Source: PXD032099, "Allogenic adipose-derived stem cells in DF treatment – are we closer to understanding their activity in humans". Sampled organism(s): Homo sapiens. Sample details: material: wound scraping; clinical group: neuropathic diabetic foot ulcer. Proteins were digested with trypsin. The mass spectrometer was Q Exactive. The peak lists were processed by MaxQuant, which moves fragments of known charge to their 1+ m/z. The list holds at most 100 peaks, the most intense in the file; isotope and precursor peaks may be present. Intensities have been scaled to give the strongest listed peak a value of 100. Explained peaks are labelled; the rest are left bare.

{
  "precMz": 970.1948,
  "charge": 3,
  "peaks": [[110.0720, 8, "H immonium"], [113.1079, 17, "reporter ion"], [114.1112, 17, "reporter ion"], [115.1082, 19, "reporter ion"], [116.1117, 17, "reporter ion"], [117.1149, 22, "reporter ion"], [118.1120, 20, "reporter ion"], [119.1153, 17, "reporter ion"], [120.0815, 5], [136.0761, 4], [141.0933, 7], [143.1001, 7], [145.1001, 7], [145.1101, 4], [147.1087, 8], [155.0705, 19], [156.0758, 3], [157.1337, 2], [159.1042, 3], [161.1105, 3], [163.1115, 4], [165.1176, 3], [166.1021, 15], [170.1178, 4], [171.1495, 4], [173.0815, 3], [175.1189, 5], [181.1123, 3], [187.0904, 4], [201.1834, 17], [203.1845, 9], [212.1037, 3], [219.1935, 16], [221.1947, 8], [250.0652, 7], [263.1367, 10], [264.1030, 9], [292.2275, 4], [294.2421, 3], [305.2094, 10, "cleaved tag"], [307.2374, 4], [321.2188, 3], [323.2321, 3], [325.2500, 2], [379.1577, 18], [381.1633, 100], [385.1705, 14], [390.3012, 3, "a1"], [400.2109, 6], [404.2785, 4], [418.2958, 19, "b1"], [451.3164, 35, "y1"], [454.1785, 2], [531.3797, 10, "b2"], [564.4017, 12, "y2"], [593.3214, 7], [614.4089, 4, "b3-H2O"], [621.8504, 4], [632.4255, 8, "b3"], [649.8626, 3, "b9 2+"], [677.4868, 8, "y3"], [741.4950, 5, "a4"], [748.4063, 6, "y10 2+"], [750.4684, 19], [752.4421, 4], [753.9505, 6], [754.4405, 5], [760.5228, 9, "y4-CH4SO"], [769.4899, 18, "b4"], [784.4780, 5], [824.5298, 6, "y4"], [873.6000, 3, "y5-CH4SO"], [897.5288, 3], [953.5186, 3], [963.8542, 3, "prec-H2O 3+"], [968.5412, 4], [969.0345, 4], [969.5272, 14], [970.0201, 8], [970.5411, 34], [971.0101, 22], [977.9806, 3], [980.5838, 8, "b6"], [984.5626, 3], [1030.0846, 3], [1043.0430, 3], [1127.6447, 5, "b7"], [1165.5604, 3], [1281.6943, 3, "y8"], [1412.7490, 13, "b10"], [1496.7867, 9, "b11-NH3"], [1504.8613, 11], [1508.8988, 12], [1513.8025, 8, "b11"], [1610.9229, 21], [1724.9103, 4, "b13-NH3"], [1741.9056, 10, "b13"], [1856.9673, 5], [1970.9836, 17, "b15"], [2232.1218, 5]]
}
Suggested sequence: [iTRAQ8plex]-IITHPNFNGNTLDNDIM[Oxidation]LIK[iTRAQ8plex] isolated at M+1
Chance of being right: 90%
Modifications: an iTRAQ 8-plex tag on the N-terminus, oxidation on M17 and an iTRAQ 8-plex tag on K20; Calculated mass: 2906.5785 Da; Matched intensity: 40%; Backbone bonds with an ion: 16 of 19; Source protein: Trypsin (P00761); Location: 78-97; Order not fixed by the main ion series: P5-N6, N8-G9, N14-D15